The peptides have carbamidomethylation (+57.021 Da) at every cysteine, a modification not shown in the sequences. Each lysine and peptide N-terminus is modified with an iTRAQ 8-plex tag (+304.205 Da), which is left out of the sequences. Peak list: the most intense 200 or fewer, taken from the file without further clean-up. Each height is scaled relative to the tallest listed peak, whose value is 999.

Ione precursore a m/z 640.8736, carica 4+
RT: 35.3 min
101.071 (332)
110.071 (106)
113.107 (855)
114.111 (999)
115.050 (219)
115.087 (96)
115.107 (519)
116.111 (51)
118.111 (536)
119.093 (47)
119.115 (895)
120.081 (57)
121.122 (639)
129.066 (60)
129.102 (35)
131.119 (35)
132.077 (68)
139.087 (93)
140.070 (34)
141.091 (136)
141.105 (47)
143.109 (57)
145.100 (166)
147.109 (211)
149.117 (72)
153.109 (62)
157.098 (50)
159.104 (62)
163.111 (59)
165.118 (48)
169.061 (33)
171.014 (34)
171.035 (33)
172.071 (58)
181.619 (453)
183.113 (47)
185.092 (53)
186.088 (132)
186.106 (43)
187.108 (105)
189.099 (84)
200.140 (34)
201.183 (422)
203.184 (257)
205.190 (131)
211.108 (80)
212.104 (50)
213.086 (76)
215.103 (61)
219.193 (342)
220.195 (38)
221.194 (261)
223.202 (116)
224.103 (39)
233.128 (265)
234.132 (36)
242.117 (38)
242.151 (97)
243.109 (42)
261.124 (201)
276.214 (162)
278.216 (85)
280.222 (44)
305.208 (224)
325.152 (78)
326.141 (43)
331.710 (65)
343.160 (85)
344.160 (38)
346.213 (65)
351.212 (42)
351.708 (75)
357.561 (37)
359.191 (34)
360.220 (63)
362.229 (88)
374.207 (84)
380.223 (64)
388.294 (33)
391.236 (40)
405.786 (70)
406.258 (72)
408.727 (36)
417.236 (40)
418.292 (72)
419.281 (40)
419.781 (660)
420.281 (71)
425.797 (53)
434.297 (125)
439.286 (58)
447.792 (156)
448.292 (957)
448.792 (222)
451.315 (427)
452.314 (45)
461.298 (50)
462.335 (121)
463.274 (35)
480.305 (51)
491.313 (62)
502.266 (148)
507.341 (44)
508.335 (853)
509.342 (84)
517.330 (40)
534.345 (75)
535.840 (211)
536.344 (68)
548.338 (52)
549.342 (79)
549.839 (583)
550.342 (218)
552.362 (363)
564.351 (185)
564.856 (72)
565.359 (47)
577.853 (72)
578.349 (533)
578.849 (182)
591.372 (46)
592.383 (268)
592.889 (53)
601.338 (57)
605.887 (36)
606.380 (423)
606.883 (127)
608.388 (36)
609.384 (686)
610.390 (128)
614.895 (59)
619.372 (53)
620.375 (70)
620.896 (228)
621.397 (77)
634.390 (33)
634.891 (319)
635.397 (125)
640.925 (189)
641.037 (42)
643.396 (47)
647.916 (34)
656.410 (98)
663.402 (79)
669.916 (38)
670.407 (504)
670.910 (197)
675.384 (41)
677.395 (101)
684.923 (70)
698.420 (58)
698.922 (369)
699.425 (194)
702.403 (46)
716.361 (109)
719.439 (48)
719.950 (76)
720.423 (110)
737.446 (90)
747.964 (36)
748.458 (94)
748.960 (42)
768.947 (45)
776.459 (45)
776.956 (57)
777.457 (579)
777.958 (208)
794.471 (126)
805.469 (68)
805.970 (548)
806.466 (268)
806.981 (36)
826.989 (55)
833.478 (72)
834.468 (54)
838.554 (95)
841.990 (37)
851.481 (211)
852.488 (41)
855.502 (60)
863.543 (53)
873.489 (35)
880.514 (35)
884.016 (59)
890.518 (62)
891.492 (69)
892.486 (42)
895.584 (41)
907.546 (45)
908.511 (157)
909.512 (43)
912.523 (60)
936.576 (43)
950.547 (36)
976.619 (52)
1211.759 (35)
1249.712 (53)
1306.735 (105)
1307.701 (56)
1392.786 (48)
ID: no confident match
Observed mass: 2559.465 Da

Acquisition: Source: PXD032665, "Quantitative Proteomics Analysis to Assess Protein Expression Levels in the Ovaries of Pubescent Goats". The analysed material came from Capra hircus. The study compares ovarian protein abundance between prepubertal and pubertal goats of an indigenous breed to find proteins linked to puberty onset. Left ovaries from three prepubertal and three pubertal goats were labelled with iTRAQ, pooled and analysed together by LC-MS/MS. Conditions of this sample: strain: Anhui white goat; material: ovary; itraq mix: prepubertal and pubertal ovaries. Peptides were produced with trypsin as the protease. Data were collected on Q Exactive HF.